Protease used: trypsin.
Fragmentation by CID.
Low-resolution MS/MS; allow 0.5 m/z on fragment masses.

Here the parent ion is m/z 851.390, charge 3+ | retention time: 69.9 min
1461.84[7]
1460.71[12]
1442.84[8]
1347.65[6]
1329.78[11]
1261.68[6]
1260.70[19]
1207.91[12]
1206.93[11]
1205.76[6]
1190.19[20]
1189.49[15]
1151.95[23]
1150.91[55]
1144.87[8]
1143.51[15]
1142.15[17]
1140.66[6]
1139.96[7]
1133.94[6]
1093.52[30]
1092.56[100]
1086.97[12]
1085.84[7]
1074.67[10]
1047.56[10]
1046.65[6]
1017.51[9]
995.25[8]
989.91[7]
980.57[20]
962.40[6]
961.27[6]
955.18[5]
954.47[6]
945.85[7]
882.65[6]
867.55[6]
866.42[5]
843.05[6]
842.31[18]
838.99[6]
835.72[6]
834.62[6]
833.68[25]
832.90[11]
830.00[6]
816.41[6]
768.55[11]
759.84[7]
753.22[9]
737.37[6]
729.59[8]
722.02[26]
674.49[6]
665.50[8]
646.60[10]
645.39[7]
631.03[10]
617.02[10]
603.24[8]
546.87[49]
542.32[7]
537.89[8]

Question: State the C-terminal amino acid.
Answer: Residue: arginine (R).

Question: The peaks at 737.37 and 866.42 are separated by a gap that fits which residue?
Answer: Observed 129.05, residue mass 129.04, matched to glutamate (E).

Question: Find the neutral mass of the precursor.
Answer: 2551.148 Da, calculated as (m/z − 1.00728) × 3.

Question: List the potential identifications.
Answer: MLEEAAGSVEGWSLPEENYEGVR (prob. 99%)

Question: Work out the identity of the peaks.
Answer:
ion	m/z
y9	1092.56
y9++	546.87
y9 isotope	1093.52
b14-H2O++	722.02
b12	1260.70
b22++	1189.49
b14	1460.71
y13++	768.55
y14++	832.90
b11 or y9-H2O	1074.67
b12++	631.03
b10	1017.51
b13-H2O++	665.50
b14-H2O	1442.84
b6	645.39
b14 isotope	1461.84
y15++	882.65
y6	737.37
b12 isotope	1261.68
y17++	954.47
b13	1347.65
y10	1205.76
y7	866.42